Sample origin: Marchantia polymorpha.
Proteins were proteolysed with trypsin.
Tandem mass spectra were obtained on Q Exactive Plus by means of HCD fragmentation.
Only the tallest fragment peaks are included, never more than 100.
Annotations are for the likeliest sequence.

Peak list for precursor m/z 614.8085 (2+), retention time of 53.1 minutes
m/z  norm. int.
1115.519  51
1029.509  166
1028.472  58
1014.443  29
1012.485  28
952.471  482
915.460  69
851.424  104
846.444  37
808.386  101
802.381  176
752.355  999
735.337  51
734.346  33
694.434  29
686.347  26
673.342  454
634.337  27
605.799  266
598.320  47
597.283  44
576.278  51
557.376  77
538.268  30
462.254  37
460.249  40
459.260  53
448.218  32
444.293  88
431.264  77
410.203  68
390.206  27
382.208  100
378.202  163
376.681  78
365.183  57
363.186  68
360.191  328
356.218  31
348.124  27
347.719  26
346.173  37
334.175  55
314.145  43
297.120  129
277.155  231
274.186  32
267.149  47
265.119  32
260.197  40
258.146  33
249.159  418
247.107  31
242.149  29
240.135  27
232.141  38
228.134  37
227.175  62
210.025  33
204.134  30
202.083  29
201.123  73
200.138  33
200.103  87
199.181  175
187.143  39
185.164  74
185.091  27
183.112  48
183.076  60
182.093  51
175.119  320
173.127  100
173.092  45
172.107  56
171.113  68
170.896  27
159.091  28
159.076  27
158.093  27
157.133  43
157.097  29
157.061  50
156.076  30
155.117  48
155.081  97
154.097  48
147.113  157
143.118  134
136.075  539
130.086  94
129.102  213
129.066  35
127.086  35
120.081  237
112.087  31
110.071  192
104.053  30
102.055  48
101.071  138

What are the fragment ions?
175.119 -> y1, 390.206 -> y3, 576.278 -> y4, 673.342 -> y5, 802.381 -> y6, 915.460 -> y7, 1029.509 -> y8, 200.103 -> b2, 314.145 -> b3, 158.093 -> y1-17, 1012.485 -> y8-17, 182.093 -> b2-18, 183.076 -> b2-17, 297.120 -> b3-17, 410.203 -> b4-17, 538.268 -> b5-18, 101.071 -> a1, 172.107 -> a2, 605.799 -> p-18^2, 102.055 -> immonium E, 112.087 -> immonium R-17, 159.091 -> immonium W

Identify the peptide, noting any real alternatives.
QANIEPWNTR
P(correct): 99%
Also possible: none close

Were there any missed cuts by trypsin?
None.

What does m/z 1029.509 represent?
m/z 1029.509 is labelled y8, which refers to the last 8 residues (NIEPWNTR), charge 1+.

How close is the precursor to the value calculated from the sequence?
The calculated value is m/z 614.8071, and the resulting error is +2.3 ppm.

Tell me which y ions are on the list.
y1, y3, y4, y5, y6, y7 and y8.